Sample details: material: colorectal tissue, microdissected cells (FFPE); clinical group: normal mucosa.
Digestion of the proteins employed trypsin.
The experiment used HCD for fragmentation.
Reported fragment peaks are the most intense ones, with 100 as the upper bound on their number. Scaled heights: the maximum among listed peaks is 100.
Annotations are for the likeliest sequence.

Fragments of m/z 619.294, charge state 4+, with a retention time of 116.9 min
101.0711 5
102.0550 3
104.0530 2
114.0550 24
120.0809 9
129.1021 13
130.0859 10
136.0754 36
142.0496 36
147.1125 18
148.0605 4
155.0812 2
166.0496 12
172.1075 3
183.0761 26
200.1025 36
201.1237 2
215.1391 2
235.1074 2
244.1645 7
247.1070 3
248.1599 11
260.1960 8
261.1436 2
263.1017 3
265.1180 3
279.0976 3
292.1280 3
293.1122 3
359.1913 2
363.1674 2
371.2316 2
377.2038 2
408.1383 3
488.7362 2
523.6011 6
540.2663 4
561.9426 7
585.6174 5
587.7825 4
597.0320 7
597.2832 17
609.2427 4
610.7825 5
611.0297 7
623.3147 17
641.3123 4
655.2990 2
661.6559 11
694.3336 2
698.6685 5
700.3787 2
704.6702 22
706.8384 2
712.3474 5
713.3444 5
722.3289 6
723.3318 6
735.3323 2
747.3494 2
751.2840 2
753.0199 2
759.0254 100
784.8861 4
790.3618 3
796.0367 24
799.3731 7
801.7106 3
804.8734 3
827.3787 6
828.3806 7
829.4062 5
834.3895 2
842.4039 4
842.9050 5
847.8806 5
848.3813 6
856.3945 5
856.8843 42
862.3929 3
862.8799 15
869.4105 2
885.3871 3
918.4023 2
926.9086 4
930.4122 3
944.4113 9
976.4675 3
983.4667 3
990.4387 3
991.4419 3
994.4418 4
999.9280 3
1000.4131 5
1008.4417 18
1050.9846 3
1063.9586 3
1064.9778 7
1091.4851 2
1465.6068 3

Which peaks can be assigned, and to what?
147.1125 (y1), 260.1960 (y2), 706.8384 (y12^2+), 784.8861 (y13^2+), 523.6011 (y13^3+), 842.4039 (y14^2+), 561.9426 (y14^3+), 585.6174 (y15^3+), 623.3147 (y16^3+), 661.6559 (y17^3+), 704.6702 (y18^3+), 759.0254 (y19^3+), 801.7106 (y20^3+), 200.1025 (b2), 363.1674 (b3), 129.1021 (y1-18), 130.0859 (y1-17), 371.2316 (y3-17), 869.4105 (y15-17^2+), 983.4667 (y17-17^2+), 183.0761 (b2-17), 172.1075 (a2), 265.1180 (YE-28 internal), 292.1280 (QY internal), 293.1122 (YE internal), 408.1383 (YED internal), 101.0711 (imm Q), 102.0550 (imm E), 104.0530 (imm M), 136.0754 (imm Y), 842.9050 (y14^2+ isotope)

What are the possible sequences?
AQYEDIAN[+0.9840]RSRAEAESMYQIK
Match confidence: 90%
Lower-ranked matches: AQYEDIANRSRAEAESMYQ[+0.9840]IK [10%]
Same sequence; the site is what is uncertain.

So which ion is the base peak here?
The peak at m/z 759.0254 is y19^3+: the last 19 residues (YEDIANRSRAEAESMYQIK), charge 3+.